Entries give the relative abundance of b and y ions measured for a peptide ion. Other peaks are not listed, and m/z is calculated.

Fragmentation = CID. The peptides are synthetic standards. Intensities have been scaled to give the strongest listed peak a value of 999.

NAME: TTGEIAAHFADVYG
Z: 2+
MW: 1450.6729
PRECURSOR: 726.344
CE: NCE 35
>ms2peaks
- 239.103 | 230 "y2"
- 338.171 | 30 "y3"
- 389.167 | 10 "b4"
- 453.198 | 40 "y4"
- 500.248 | 10 "b10(2+)"
- 502.251 | 20 "b5"
- 524.235 | 30 "y5"
- 557.762 | 210 "b11(2+)"
- 573.288 | 20 "b6"
- 596.785 | 40 "y11(2+)"
- 607.296 | 509 "b12(2+)"
- 625.296 | 30 "y12(2+)"
- 644.325 | 60 "b7"
- 671.304 | 100 "y6"
- 675.820 | 80 "y13(2+)"
- 688.828 | 879 "b13(2+)"
- 781.384 | 40 "b8"
- 808.362 | 40 "y7"
- 879.400 | 50 "y8"
- 928.452 | 30 "b9"
- 950.437 | 70 "y9"
- 999.489 | 170 "b10"
- 1063.521 | 20 "y10"
- 1114.516 | 210 "b11"
- 1213.585 | 999 "b12"
- 1249.585 | 10 "y12"

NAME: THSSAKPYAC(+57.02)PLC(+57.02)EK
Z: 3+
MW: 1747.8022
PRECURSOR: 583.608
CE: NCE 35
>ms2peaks
- 239.114 | 240 "b2"
- 326.146 | 40 "b3"
- 403.680 | 10 "y6(2+)"
- 436.186 | 30 "y3"
- 472.235 | 40 "b9(2+)"
- 484.215 | 20 "b5"
- 520.731 | 90 "y8(2+)"
- 549.270 | 10 "y4"
- 552.251 | 110 "b10(2+)"
- 569.257 | 160 "y9(2+)"
- 612.310 | 20 "b6"
- 633.305 | 30 "y10(2+)"
- 646.323 | 130 "y5"
- 668.823 | 50 "y11(2+)"
- 712.339 | 320 "y12(2+)"
- 737.334 | 20 "b13(2+)"
- 755.855 | 999 "y13(2+)"
- 801.856 | 30 "b14(2+)"
- 806.354 | 60 "y6"
- 877.391 | 60 "y7"
- 1137.507 | 120 "y9"

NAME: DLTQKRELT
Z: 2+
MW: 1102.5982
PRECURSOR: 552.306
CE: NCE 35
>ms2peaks
- 229.118 | 130 "b2"
- 233.150 | 20 "y2"
- 330.166 | 80 "b3"
- 371.714 | 20 "b6(2+)"
- 387.727 | 70 "y6(2+)"
- 436.235 | 120 "b7(2+)"
- 438.251 | 629 "y7(2+)"
- 458.225 | 20 "b4"
- 492.777 | 340 "b8(2+)"
- 494.793 | 999 "y8(2+)"
- 518.293 | 260 "y4"
- 646.388 | 310 "y5"
- 742.421 | 50 "b6"
- 774.447 | 220 "y6"
- 871.463 | 50 "b7"
- 875.495 | 200 "y7"
- 984.547 | 20 "b8"

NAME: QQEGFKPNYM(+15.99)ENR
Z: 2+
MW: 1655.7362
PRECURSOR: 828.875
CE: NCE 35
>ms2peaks
- 565.240 | 59 "y4"
- 636.296 | 235 "y10(2+)"
- 700.817 | 294 "y11(2+)"
- 764.846 | 646 "y12(2+)"
- 939.399 | 999 "y7"
- 1067.494 | 176 "y8"
- 1271.584 | 118 "y10"

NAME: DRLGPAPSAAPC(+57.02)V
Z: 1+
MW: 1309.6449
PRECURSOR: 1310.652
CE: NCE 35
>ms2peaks
- 610.331 | 10 "b6"
- 701.329 | 30 "y7"
- 794.416 | 10 "b8"
- 865.453 | 20 "b9"
- 926.440 | 20 "y10"
- 936.490 | 30 "b10"
- 1039.524 | 20 "y11"
- 1193.573 | 30 "b12"
- 1195.625 | 999 "y12"

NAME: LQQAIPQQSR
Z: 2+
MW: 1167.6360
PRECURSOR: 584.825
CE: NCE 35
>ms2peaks
- 242.150 | 58 "b2"
- 370.208 | 43 "b3"
- 441.246 | 101 "b4"
- 464.254 | 58 "y8(2+)"
- 528.283 | 43 "y9(2+)"
- 554.330 | 565 "b5"
- 615.321 | 999 "y5"
- 728.405 | 101 "y6"
- 799.442 | 101 "y7"
- 927.501 | 188 "y8"

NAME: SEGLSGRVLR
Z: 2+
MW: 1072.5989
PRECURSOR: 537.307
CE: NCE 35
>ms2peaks
- 175.119 | 100 "y1"
- 217.082 | 70 "b2"
- 274.103 | 130 "b3"
- 288.203 | 20 "y2"
- 300.701 | 10 "y5(2+)"
- 344.217 | 10 "y6(2+)"
- 387.271 | 50 "y3"
- 400.759 | 20 "y7(2+)"
- 429.269 | 999 "y8(2+)"
- 493.791 | 20 "y9(2+)"
- 600.394 | 10 "y5"
- 687.426 | 60 "y6"
- 786.410 | 30 "b8"
- 857.532 | 10 "y8"
- 899.495 | 210 "b9"

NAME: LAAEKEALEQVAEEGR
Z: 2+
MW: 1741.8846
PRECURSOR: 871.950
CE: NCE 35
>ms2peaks
- 256.166 | 20 "b3"
- 361.183 | 220 "y3"
- 385.208 | 140 "b4"
- 490.226 | 290 "y4"
- 513.303 | 120 "b5"
- 515.762 | 20 "y9(2+)"
- 542.288 | 10 "b10(2+)"
- 551.280 | 10 "y10(2+)"
- 561.263 | 609 "y5"
- 615.802 | 20 "y11(2+)"
- 627.340 | 70 "b12(2+)"
- 642.346 | 410 "b6"
- 660.331 | 310 "y6"
- 679.849 | 470 "y12(2+)"
- 713.383 | 290 "b7"
- 744.370 | 230 "y13(2+)"
- 756.383 | 20 "b14(2+)"
- 779.889 | 500 "y14(2+)"
- 784.894 | 50 "b15(2+)"
- 788.390 | 589 "y7"
- 815.408 | 130 "y15(2+)"
- 826.467 | 450 "b8"
- 917.432 | 959 "y8"
- 955.509 | 310 "b9"
- 1030.516 | 679 "y9"
- 1083.568 | 150 "b10"
- 1101.553 | 999 "y10"
- 1182.636 | 310 "b11"
- 1230.596 | 969 "y11"
- 1253.674 | 200 "b12"
- 1358.691 | 180 "y12"
- 1382.716 | 140 "b13"
- 1487.734 | 30 "y13"
- 1511.759 | 130 "b14"
- 1558.771 | 20 "y14"
- 1568.780 | 20 "b15"

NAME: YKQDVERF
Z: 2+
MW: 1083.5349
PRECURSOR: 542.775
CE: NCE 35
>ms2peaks
- 166.086 | 20 "y1"
- 292.166 | 310 "b2"
- 322.187 | 80 "y2"
- 420.224 | 150 "b3"
- 451.230 | 160 "y3"
- 460.235 | 390 "b7(2+)"
- 461.243 | 210 "y7(2+)"
- 535.251 | 80 "b4"
- 550.298 | 150 "y4"
- 634.320 | 30 "b5"
- 665.325 | 350 "y5"
- 763.362 | 30 "b6"
- 793.384 | 999 "y6"
- 921.479 | 10 "y7"

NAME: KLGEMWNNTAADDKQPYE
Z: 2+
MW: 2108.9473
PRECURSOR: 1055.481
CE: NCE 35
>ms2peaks
- 311.124 | 85 "y2"
- 408.177 | 525 "y3"
- 428.250 | 34 "b4"
- 518.733 | 68 "y9(2+)"
- 536.235 | 135 "y4"
- 537.755 | 51 "b9(2+)"
- 559.291 | 85 "b5"
- 569.257 | 17 "y10(2+)"
- 573.274 | 34 "b10(2+)"
- 626.278 | 17 "y11(2+)"
- 664.330 | 237 "y5"
- 683.299 | 34 "y12(2+)"
- 723.820 | 17 "b13(2+)"
- 745.370 | 152 "b6"
- 776.339 | 51 "y13(2+)"
- 779.357 | 525 "y6"
- 787.867 | 119 "b14(2+)"
- 841.859 | 85 "y14(2+)"
- 851.896 | 796 "b15(2+)"
- 859.413 | 119 "b7"
- 894.384 | 135 "y7"
- 900.423 | 152 "b16(2+)"
- 906.381 | 34 "y15(2+)"
- 934.891 | 51 "y16(2+)"
- 965.421 | 203 "y8"
- 973.456 | 457 "b8"
- 981.954 | 999 "b17(2+)"
- 991.433 | 440 "y17(2+)"
- 1036.458 | 271 "y9"
- 1074.504 | 102 "b9"
- 1137.506 | 102 "y10"
- 1145.541 | 271 "b10"
- 1216.578 | 220 "b11"
- 1251.549 | 68 "y11"
- 1331.605 | 643 "b12"
- 1365.592 | 119 "y12"
- 1446.632 | 508 "b13"
- 1551.671 | 102 "y13"
- 1574.727 | 457 "b14"
- 1682.712 | 68 "y14"
- 1702.785 | 626 "b15"
- 1868.776 | 34 "y16"

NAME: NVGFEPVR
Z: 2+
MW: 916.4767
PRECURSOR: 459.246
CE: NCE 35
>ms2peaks
- 214.119 | 280 "b2"
- 271.140 | 40 "b3"
- 371.240 | 50 "y3"
- 402.224 | 40 "y7(2+)"
- 418.208 | 70 "b4"
- 500.283 | 100 "y4"
- 547.251 | 30 "b5"
- 647.351 | 70 "y5"
- 704.373 | 999 "y6"
- 803.441 | 140 "y7"